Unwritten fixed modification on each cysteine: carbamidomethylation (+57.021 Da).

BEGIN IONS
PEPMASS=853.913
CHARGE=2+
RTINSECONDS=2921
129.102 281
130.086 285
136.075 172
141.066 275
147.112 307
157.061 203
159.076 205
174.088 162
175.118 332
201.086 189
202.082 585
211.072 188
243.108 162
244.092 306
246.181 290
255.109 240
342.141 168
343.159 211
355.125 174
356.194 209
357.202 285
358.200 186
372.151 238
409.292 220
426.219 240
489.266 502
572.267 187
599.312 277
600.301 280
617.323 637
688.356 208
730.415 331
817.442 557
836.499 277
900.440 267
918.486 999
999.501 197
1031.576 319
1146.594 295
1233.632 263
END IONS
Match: GTNSNSDITSIQNEVK
Conf.: confident, 99%
PTMs: none
Calculated monoisotopic mass: 1705.8119 Da
Explained intensity: 73%
Cleavages seen: 11 of 15
Observed mass: 1705.811 Da
Cleavage: one end was not made by the enzyme
Residues whose order the peaks leave open: G1-T2, N3-N5, N13-E14
Ions assigned: y1 = 147.112, y2 = 246.181, y4 = 489.266, y5 = 617.323, y6 = 730.415, y7 = 817.442, y8 = 918.486, y9 = 1031.576, y10 = 1146.594, y11 = 1233.632, b2 = 159.076, y1-H2O = 129.102, y1-NH3 = 130.086, y3-NH3 = 358.200, y5-H2O = 599.312, y5-NH3 = 600.301, b2-H2O = 141.066, b3-H2O = 255.109, b4-H2O = 342.141, internal NS-CO = 174.088, internal NS = 202.082, internal QN = 243.108, internal NE = 244.092, internal NEV = 343.159, internal IQN = 356.194, internal QNE = 372.151

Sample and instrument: Organisms in this study: Candida albicans and Proteus mirabilis HI4320. Sample details: strain: HI4320; medium: KBM cell culture medium; treatment: none (unconditioned medium); time: 5 h. Cleaved with trypsin. Spectra from Q Exactive HF.